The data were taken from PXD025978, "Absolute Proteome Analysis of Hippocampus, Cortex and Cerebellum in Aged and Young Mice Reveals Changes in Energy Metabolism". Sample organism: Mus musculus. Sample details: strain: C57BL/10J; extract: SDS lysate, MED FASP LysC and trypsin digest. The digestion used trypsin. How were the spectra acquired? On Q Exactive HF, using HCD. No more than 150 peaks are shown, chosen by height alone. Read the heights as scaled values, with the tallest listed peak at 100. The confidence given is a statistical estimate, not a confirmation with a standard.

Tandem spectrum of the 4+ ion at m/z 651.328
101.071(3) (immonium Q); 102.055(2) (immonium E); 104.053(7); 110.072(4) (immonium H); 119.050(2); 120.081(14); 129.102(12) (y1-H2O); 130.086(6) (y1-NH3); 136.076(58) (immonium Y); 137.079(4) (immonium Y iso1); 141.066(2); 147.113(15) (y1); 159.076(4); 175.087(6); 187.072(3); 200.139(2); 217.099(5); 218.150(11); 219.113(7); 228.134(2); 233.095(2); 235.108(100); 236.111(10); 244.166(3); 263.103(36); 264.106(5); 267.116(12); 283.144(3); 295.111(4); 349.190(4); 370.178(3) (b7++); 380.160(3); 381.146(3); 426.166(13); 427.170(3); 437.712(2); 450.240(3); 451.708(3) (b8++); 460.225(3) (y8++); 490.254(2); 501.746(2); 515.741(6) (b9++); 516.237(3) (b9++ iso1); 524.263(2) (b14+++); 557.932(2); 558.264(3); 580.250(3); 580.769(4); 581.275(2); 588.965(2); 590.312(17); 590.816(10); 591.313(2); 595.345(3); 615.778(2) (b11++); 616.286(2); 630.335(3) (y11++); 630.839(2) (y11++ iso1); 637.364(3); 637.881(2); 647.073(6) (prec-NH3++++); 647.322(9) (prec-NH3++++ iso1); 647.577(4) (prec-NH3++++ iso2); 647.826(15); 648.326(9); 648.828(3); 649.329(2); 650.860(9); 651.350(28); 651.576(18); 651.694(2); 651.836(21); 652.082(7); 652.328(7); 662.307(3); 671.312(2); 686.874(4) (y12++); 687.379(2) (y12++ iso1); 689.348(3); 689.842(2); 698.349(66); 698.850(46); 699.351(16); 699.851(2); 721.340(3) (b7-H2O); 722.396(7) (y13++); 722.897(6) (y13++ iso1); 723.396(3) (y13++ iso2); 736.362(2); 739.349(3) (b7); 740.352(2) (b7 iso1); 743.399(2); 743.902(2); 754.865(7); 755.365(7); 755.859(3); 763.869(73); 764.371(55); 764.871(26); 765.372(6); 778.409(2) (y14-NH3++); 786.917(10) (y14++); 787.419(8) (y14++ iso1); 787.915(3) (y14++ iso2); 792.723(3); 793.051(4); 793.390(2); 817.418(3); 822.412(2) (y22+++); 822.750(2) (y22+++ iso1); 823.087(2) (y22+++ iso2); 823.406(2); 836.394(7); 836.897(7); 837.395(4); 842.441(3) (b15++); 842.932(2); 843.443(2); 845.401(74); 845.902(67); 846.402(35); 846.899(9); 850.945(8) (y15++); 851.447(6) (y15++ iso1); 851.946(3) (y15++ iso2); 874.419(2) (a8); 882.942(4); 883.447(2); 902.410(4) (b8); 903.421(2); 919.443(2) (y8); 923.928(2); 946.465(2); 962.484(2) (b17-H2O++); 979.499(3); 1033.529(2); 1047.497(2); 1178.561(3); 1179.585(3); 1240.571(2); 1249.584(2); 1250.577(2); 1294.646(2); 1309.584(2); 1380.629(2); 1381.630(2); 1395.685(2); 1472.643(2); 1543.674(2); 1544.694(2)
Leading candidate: HARESASYQEALARLEEEGQSLK, 90%
Calculated monoisotopic mass: 2601.2783 Da; Explained intensity: 19%; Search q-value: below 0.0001; Protein: Glial fibrillary acidic protein (Gfap, P03995); Protein's organism: Mus musculus; Neutral mass: 2601.283 Da; Stretches of unproven order: A2-S7, A13-R14, E16-L22
Likely interfering peptide: DFYMTDSISRASQTMAK (3+, m/z 651.30): y2 at 218.15 | b2 at 263.10 | y3 at 349.19 | b3 at 426.17 | y4 at 450.24 | y7 at 736.36 | y9 at 979.50 | y12 at 1294.65 | y13 at 1395.69